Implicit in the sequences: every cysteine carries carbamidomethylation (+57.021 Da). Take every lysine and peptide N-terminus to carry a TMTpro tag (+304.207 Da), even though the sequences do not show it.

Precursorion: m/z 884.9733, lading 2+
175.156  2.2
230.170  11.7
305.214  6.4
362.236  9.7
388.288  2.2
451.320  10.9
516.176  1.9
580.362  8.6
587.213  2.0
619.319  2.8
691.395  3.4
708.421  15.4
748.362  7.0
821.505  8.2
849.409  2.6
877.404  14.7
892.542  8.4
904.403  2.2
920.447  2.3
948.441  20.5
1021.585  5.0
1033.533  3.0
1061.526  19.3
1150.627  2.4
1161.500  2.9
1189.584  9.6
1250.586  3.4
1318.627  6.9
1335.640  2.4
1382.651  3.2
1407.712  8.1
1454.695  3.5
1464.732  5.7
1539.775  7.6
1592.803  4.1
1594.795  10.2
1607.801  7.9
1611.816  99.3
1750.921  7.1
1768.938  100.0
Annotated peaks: 1768.938 is precursor, 948.441 is b6, 1061.526 is b7, 708.421 is y3, 877.404 is b5, 451.320 is y1, 362.236 is b1, 1189.584 is b8, 580.362 is y2, 892.542 is y5, 821.505 is y4, 1407.712 is y9, 748.362 is b4, 1318.627 is b9, 305.214 is intact tag, 1021.585 is y6, 691.395 is y3-17, 1033.533 is a7, 619.319 is b3, 849.409 is a5, 1150.627 is y7, 920.447 is a6, 587.213 is PCEEA internal, 516.176 is PCEE internal
Match: GPCEEAIQEK [99%]
PTMs: only the fixed ones
Calculated monoisotopic mass: 1767.9322 Da
Precursor error: -0.1 ppm
Share of listed intensity explained: 61%
Source protein: Chloride intracellular channel protein 6 (Clic6, Q811Q2)
Organism: Rattus norvegicus
Observed mass: 1767.932 Da
Residues the ladder does not order: P2-C3

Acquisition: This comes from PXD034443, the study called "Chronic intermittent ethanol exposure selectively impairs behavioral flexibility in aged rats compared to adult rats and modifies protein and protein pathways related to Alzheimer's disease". Organism: Rattus norvegicus. Sample conditions: material: hippocampus; time: young adult (8 weeks old at start); tmt mix: ethanol gavage and water gavage rats; fraction: 14. The protein sample was treated with trypsin for digestion. Measurements were performed with Q Exactive HF as the instrument.